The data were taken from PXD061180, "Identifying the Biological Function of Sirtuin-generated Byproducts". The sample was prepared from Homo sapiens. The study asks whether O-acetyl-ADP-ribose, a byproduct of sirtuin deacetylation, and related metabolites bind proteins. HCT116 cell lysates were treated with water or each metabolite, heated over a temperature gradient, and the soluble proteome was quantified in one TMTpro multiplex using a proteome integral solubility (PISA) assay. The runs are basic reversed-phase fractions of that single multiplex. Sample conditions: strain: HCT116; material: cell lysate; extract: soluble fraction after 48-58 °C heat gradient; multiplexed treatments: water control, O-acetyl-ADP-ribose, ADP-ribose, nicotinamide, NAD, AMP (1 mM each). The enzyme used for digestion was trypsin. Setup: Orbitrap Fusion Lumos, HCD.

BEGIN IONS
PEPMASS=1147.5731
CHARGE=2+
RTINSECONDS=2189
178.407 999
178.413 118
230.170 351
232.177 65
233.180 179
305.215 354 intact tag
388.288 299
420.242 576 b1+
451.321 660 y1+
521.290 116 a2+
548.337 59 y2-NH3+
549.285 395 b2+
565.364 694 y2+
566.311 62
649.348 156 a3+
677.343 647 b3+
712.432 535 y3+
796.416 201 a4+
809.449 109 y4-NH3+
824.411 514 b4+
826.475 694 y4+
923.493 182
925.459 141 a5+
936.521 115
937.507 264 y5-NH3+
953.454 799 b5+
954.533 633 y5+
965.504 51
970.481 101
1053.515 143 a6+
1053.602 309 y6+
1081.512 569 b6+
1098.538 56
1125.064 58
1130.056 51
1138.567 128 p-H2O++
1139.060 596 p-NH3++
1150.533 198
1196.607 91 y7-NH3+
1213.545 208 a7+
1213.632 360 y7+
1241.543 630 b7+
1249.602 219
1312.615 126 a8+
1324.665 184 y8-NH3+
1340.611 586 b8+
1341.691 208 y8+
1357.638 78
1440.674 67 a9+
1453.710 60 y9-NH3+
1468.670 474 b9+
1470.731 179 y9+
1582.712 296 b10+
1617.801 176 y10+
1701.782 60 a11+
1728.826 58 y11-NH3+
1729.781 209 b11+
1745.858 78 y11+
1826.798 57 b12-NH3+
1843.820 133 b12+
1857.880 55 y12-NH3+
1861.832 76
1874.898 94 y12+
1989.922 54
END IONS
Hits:
* [TMTpro]-DEQFEQC[Carbamidomethyl]VQNFNK[TMTpro], 99%
Formula: C87[13C]14H154N22[15N]4O32S; Mass error: +1.0 ppm; Bond coverage: 12 of 12; From protein: Myc box-dependent-interacting protein 1 (BIN1, O00499); Protein positions: 41-53; Neutral mass: 2293.132 Da